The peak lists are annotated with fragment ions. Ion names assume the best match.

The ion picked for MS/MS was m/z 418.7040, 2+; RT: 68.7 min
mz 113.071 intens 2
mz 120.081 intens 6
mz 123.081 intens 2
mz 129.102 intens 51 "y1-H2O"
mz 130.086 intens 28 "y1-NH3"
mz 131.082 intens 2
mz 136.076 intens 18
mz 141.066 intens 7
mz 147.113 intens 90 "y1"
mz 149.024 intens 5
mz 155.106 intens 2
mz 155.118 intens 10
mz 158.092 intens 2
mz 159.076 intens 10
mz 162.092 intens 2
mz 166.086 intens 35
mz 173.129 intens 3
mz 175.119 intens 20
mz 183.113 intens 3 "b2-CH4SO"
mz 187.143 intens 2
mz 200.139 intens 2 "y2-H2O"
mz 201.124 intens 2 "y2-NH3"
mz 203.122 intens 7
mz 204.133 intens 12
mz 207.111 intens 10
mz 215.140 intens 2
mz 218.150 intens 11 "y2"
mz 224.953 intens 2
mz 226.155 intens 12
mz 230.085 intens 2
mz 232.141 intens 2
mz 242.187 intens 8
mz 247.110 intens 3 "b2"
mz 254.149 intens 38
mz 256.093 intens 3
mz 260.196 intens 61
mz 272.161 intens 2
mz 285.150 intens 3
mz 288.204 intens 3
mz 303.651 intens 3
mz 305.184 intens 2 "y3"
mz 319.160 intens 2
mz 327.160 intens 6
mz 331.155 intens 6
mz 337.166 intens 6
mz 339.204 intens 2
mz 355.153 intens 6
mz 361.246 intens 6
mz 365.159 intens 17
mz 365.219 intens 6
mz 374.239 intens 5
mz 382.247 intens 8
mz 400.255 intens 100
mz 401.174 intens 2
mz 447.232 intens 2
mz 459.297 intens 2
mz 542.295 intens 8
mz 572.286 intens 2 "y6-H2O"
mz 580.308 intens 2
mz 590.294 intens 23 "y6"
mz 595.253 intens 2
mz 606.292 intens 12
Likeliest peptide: VM[Oxidation]PGMSAK (high, 95%)
Elemental formula: C34H61N9O11S2
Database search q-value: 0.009
Protein: Periplasmic linker protein, putative (VC_1756, Q9KR86)
Species: Vibrio cholerae

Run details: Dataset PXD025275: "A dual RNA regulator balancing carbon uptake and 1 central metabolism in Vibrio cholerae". Sampled organism(s): Vibrio cholerae O1 biovar El Tor str. N16961. Anti-FLAG co-immunoprecipitation from mid-log LB cultures; SP3 cleanup, reduction, alkylation, trypsin digestion; nanoLC on Acclaim PepMap C18 (50 cm) coupled to Q Exactive Plus; Proteome Discoverer SequestHT search. Experimental condition: material: cell lysate immunoprecipitate; genotype: wild type with SPA-tagged vcdP over-expression plasmid; treatment: anti-FLAG pull-down; medium: LB; time: mid-log phase. The proteins had been digested by trypsin. The measurements used Q Exactive Plus as the mass spectrometer and HCD for fragmentation.